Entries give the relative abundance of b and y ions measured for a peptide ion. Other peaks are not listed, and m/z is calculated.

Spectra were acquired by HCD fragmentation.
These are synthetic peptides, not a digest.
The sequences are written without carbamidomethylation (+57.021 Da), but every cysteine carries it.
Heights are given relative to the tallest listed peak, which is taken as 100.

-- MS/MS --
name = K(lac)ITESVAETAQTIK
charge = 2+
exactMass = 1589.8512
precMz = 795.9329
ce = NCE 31
147.113:16.08 y1
260.197:3.02 y2
314.207:54.74 b2
361.245:13.00 y3
415.255:43.75 b3
431.237:1.32 y8(2+)
489.303:11.66 y4
524.288:2.58 y10(2+)
544.298:4.35 b4
551.785:0.70 b10(2+)
560.340:16.72 y5
615.814:2.27 b11(2+)
631.330:2.19 b5
639.333:0.83 y12(2+)
661.388:20.79 y6
666.338:1.54 b12(2+)
730.398:2.73 b6
790.430:17.74 y7
801.435:3.26 b7
861.468:43.75 y8
930.478:1.20 b8
960.536:10.64 y9
1031.526:0.56 b9
1047.568:40.48 y10
1176.611:26.05 y11
1277.658:100.00 y12
1331.669:0.64 b12
1390.742:5.28 y13

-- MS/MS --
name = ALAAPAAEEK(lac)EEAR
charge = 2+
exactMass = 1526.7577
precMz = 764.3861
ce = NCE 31
175.119:7.08 y1
185.128:52.20 b2
246.156:9.70 y2
256.166:96.39 b3
327.203:12.83 b4
424.255:2.38 b5
481.725:0.19 y7(2+)
495.293:1.68 b6
512.769:0.35 b10(2+)
517.243:0.99 y8(2+)
552.762:0.92 y9(2+)
566.330:0.39 b7
601.288:64.75 y10(2+)
636.807:7.02 y11(2+)
672.326:0.35 y12(2+)
677.330:0.64 b13(2+)
704.357:8.67 y5
728.868:0.18 y13(2+)
833.400:14.06 y6
962.443:15.72 y7
1033.480:21.35 y8
1104.517:13.61 y9
1201.570:100.00 y10
1272.607:7.59 y11
1343.644:9.24 y12
1353.653:0.18 b13

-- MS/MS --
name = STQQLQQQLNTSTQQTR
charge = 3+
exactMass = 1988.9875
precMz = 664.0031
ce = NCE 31
175.119:66.65 y1
189.087:27.78 b2
266.646:5.88 y4(2+)
276.167:43.99 y2
317.146:24.17 b3
404.225:42.85 y3
411.209:20.96 y7(2+)
445.204:59.28 b4
532.284:14.27 y4
558.288:88.13 b5
633.331:61.04 y5
686.347:26.66 b6
720.363:97.75 y6
773.403:8.47 y13(2+)
814.405:38.45 b7
821.411:89.55 y7
935.454:100.00 y8
942.464:21.95 b8
1048.538:42.24 y9
1055.548:1.79 b9
1176.597:10.50 y10
1304.655:8.53 y11
1357.671:1.02 b12
1545.798:2.16 y13

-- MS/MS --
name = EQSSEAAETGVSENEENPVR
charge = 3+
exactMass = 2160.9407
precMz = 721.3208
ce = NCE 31
175.119:91.41 y1
186.124:4.13 y3(2+)
258.108:21.79 b2
274.187:4.87 y2
345.140:13.95 b3
371.240:70.07 y3
429.209:21.66 y7(2+)
485.283:45.85 y4
537.247:5.25 y9(2+)
561.215:9.22 b5
586.781:14.47 y10(2+)
614.326:73.93 y5
632.252:11.64 b6
665.815:12.02 y12(2+)
703.289:85.79 b7
743.368:25.95 y6
801.374:6.06 y15(2+)
832.332:10.96 b8
857.411:54.35 y7
909.411:10.99 y17(2+)
933.380:1.49 b9
986.454:36.21 y8
990.401:15.77 b10
1073.486:100.00 y9
1089.469:0.76 b11
1172.554:3.35 y10
1229.576:8.21 y11
1330.623:4.73 y12

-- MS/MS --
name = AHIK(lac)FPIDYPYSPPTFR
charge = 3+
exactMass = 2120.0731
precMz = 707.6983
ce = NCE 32
175.119:32.42 y1
209.103:26.05 b2
260.648:1.17 y4(2+)
261.655:0.66 b4(2+)
309.174:18.69 y5(2+)
322.187:23.90 y2
335.190:10.19 b5(2+)
383.716:9.65 b6(2+)
423.235:6.57 y3
434.222:8.99 y7(2+)
440.258:12.47 b7(2+)
482.748:29.96 y8(2+)
497.771:10.74 b8(2+)
520.288:32.47 y4
522.303:60.94 b4
564.280:5.65 y9(2+)
579.303:2.46 b9(2+)
617.341:84.57 y5
669.372:100.00 b5
704.373:74.22 y6
709.361:12.02 b11(2+)
766.425:0.45 b6
800.396:6.31 y13(2+)
867.436:70.31 y7
879.509:13.07 b7
956.996:2.07 y15(2+)
964.489:77.20 y8
973.988:1.55 b16(2+)
994.536:42.21 b8
1025.525:0.51 y16(2+)
1127.552:16.15 y9
1157.599:35.67 b9

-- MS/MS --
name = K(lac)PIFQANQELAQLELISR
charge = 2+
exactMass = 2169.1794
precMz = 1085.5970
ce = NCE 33
175.119:24.82 y1
262.151:13.07 y2
298.176:32.37 b2
375.235:27.61 y3
411.260:100.00 b3
488.319:16.83 y4
558.329:13.70 b4
617.362:9.45 y5
730.446:16.70 y6
757.424:9.02 b6
858.504:10.21 y7
871.467:17.05 b7
929.541:29.03 y8
1042.625:27.00 y9
1128.568:9.82 b9
1171.668:28.22 y10
1299.727:17.19 y11
1413.770:36.18 y12
1484.807:49.49 y13
1612.865:34.55 y14
1759.934:41.63 y15
1873.018:12.84 y16

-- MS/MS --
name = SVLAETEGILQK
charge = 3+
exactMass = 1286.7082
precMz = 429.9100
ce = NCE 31
147.113:82.52 y1
187.108:63.57 b2
194.631:6.67 y3(2+)
251.173:13.90 y4(2+)
275.171:38.40 y2
279.684:1.99 y5(2+)
300.192:36.87 b3
344.205:2.92 y6(2+)
371.229:31.71 b4
388.255:65.09 y3
494.769:2.62 y9(2+)
500.271:11.92 b5
501.340:20.20 y4
551.311:3.36 y10(2+)
558.361:100.00 y5
601.319:3.25 b6
687.404:26.90 y6
730.362:4.10 b7
787.383:3.65 b8
788.451:15.95 y7
900.467:2.31 b9
917.494:11.73 y8
988.531:6.28 y9

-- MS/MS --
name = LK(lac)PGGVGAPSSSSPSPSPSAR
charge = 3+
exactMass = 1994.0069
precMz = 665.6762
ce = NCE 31
175.119:21.84 y1
215.624:2.31 y4(2+)
246.156:1.67 y2
259.140:0.73 y5(2+)
307.666:15.10 y6(2+)
312.689:0.68 b6(2+)
314.207:40.26 b2
333.188:4.89 y3
341.200:2.58 b7(2+)
376.719:1.46 b8(2+)
399.709:16.74 y8(2+)
425.245:2.21 b9(2+)
430.241:17.41 y4
443.225:7.82 y9(2+)
468.282:1.69 b4
486.741:2.39 y10(2+)
512.277:1.68 b11(2+)
517.273:2.73 y5
525.303:4.86 b5
599.309:0.51 b13(2+)
614.326:44.29 y6
622.299:12.54 y13(2+)
657.818:8.04 y14(2+)
681.393:5.91 b7
686.329:1.23 y15(2+)
701.358:9.66 y7
752.430:48.85 b8
792.884:4.78 y18(2+)
798.410:100.00 y8
841.411:6.12 y19(2+)
875.436:0.72 b19(2+)
885.442:16.53 y9
936.515:0.48 b10
972.474:11.27 y10
1023.547:1.64 b11
1059.506:3.61 y11
1110.579:0.32 b12
1146.539:2.75 y12
1197.611:2.49 b13
1243.591:11.03 y13
1371.650:3.17 y15

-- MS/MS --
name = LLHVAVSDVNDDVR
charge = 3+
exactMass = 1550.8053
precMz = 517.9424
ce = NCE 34
175.119:18.62 y1
227.175:0.67 b2
267.674:1.97 b5(2+)
274.187:100.00 y2
309.646:1.32 y5(2+)
317.208:0.77 b6(2+)
359.180:1.01 y6(2+)
360.724:1.76 b7(2+)
364.234:40.84 b3
389.214:19.89 y3
418.237:2.01 b8(2+)
463.303:27.17 b4
504.241:23.95 y4
534.340:42.50 b5
618.284:93.90 y5
633.408:26.71 b6
717.353:13.90 y6
720.440:5.41 b7
832.380:8.44 y7
835.467:38.38 b8
919.412:6.52 y8
934.536:3.16 b9

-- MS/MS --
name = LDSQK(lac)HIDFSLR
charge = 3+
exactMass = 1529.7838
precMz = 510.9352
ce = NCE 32
175.119:41.77 y1
229.118:45.87 b2
261.655:0.19 y4(2+)
288.203:13.60 y2
316.150:5.24 b3
319.169:2.13 y5(2+)
375.235:17.37 y3
375.711:1.89 y6(2+)
391.196:3.08 b6(2+)
444.209:0.43 b4
444.240:24.06 y7(2+)
522.303:50.39 y4
544.298:50.63 y8(2+)
608.328:5.09 y9(2+)
622.301:3.43 b10(2+)
637.330:70.70 y5
644.325:3.89 b5
651.844:91.06 y10(2+)
678.843:1.06 b11(2+)
709.357:100.00 y11(2+)
750.414:54.74 y6
781.384:16.11 b6
887.473:77.78 y7
1009.495:0.23 b8
1087.589:21.67 y8
1215.648:0.58 y9
1243.595:0.27 b10